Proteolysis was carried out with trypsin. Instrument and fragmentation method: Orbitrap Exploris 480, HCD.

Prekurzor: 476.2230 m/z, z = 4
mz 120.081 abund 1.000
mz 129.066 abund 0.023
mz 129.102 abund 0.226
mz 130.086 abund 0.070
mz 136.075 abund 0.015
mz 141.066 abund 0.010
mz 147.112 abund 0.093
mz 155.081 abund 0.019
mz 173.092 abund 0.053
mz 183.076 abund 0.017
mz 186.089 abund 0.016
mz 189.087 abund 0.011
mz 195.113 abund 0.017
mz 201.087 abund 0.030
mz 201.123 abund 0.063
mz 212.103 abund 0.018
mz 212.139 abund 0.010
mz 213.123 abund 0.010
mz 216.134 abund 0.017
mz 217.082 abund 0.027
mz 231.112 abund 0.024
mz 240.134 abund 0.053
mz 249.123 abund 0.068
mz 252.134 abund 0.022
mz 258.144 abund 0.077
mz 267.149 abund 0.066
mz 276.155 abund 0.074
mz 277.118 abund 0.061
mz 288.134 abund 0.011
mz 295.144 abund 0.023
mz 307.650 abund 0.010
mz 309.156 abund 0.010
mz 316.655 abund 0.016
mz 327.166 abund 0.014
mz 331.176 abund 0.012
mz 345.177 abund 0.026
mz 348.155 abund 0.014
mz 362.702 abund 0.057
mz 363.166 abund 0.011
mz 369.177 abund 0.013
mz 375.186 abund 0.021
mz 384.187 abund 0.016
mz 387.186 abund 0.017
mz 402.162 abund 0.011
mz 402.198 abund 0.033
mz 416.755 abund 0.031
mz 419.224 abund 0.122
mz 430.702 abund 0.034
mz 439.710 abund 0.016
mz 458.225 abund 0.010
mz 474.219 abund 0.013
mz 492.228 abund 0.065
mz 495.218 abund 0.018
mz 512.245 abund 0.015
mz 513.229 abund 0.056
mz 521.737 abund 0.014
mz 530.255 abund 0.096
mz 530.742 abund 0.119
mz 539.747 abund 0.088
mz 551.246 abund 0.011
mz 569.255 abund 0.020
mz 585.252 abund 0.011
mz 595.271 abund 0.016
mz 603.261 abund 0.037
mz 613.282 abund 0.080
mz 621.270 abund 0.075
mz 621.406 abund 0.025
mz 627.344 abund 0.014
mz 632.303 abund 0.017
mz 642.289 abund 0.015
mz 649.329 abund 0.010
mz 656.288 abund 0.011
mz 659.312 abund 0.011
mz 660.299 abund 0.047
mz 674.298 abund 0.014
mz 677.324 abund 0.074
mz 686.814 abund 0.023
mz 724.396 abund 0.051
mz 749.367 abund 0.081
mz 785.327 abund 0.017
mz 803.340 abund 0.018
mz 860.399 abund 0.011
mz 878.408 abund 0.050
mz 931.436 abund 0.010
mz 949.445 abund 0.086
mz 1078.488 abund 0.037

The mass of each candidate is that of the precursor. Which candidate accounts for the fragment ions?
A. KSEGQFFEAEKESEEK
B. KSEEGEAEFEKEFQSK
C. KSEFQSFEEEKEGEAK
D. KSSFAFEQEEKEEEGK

A

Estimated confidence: 99%
Peak assignments:
y1: 147.11
y2: 276.16
y4: 492.23
y5: 621.27
y6: 749.37
y6^2: 375.19
y7: 878.41
y7^2: 439.71
y8: 949.45
y9: 1078.49
y9^2: 539.75
y10^2: 613.28
y11^2: 686.81
b2: 216.13
b3: 345.18
b3^2: 173.09
b4: 402.20
b5: 530.26
b6: 677.32
y1-H2O: 129.10
y1-NH3: 130.09
y2-H2O: 258.14
y3-H2O: 387.19
y4-H2O: 474.22
y5-H2O: 603.26
y7-H2O: 860.40
y7-H2O^2: 430.70
y8-H2O: 931.44
y9-H2O^2: 530.74
b3-H2O: 327.17
b4-H2O: 384.19
b5-H2O: 512.25
b5-NH3: 513.23
b6-H2O: 659.31
b6-NH3: 660.30
b11-H2O^2: 632.30
a6: 649.33
int(EA-H2O): 183.08
int(SE-CO): 189.09
int(EA): 201.09
int(SE): 217.08
int(FE-CO): 249.12
int(FF-CO): 267.15
int(FE): 277.12
int(FF): 295.14
int(FEA): 348.16
int(SEGQ): 402.16
int(EAEK): 458.23
Imm-F: 120.08